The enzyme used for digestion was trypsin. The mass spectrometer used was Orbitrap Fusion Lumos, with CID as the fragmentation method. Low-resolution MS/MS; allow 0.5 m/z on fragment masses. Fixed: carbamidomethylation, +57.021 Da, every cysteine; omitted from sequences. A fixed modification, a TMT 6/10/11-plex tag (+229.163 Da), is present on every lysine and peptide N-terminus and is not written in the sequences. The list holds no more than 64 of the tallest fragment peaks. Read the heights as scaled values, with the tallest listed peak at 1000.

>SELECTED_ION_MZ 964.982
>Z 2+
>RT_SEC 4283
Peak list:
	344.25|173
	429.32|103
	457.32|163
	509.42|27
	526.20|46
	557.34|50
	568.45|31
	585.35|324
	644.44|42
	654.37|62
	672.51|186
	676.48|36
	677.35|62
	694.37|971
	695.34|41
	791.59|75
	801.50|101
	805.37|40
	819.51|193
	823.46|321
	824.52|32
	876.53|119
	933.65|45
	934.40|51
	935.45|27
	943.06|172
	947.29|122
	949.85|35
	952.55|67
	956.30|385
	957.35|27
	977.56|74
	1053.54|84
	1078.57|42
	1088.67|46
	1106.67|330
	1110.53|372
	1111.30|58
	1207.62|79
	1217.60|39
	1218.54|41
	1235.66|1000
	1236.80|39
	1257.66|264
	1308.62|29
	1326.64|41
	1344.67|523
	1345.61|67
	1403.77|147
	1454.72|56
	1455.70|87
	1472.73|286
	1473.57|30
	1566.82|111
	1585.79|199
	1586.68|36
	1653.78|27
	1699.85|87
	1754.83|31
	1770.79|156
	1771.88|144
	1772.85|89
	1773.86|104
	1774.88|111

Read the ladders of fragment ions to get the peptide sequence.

The precursor at m/z 964.982 with charge 2+ has a neutral mass of 1927.949 Da.

We read the y series from the C-terminus, starting from water plus a proton (19.018):
y 526.20: +507.18 = an unread stretch
y 694.37: +168.17 = a mass that would fit A + P
y 823.46: +129.09 = E
y 952.55: +129.09 = E
y 1053.54: +100.99 = T
y 1110.53: +56.99 = G
y 1257.66: +147.13 = F
y 1344.67: +87.01 = S
y 1472.73: +128.06 = Q
y 1585.79: +113.06 = L/I
From the end of the y ladder to the whole peptide (MH+): 343.17 = N with the terminal +229.16

b series, N-terminal end first, starting from the mass of a proton (1.007):
b1 344.25: +343.24 = N with the terminal +229.16
b2 457.32: +113.07 = L/I
b3 585.35: +128.03 = Q
b4 672.51: +87.16 = S
b5 819.51: +147.00 = F
b6 876.53: +57.02 = G
b7 977.56: +101.03 = T
b8 1106.67: +129.11 = E
b9 1235.66: +128.99 = E
b11 1403.77: +168.11 = a mass that would fit A + P
b12 1566.82: +163.05 = Y
b13 1653.78: +86.96 = S
b14 1754.83: +101.05 = T
MH+ less water exceeds the last b ion by 156.12, corresponding to R

So far the sequence reads NLQSFGTEE(168.11 Da)YSTR, with masses in place of the unread parts. Mass does not tell L from I, so L stands for either.

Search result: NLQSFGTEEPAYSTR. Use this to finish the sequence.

168.11: PA, 168.090 by calculation
The whole peptide comes to 1927.948 Da, against 1927.949 measured.

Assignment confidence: secure
Marked peaks:
m/z 344.25: b1
m/z 429.32: a2
m/z 457.32: b2
m/z 509.42: y4-17
m/z 526.20: y4
m/z 557.34: a3
m/z 568.45: b3-17
m/z 585.35: b3
m/z 644.44: a4
m/z 654.37: b4-18
m/z 672.51: b4
m/z 676.48: y6-18
m/z 677.35: y6-17
m/z 694.37: y6
m/z 695.34: y6 13C
m/z 791.59: a5
m/z 801.50: b5-18
m/z 805.37: y7-18
m/z 819.51: b5
m/z 823.46: y7
m/z 824.52: y7 13C
m/z 876.53: b6
m/z 934.40: y8-18
m/z 952.55: y8
m/z 956.30: precursor-18(2+)
m/z 977.56: b7
m/z 1053.54: y9
m/z 1078.57: a8
m/z 1088.67: b8-18
m/z 1106.67: b8
m/z 1110.53: y10
m/z 1207.62: a9
m/z 1217.60: b9-18
m/z 1218.54: b9-17
m/z 1235.66: b9
m/z 1236.80: b9 13C
m/z 1257.66: y11
m/z 1326.64: y12-18
m/z 1344.67: y12
m/z 1345.61: y12 13C
m/z 1403.77: b11
m/z 1454.72: y13-18
m/z 1455.70: y13-17
m/z 1472.73: y13
m/z 1473.57: y13 13C
m/z 1566.82: b12
m/z 1585.79: y14
m/z 1586.68: y14 13C
m/z 1653.78: b13
m/z 1754.83: b14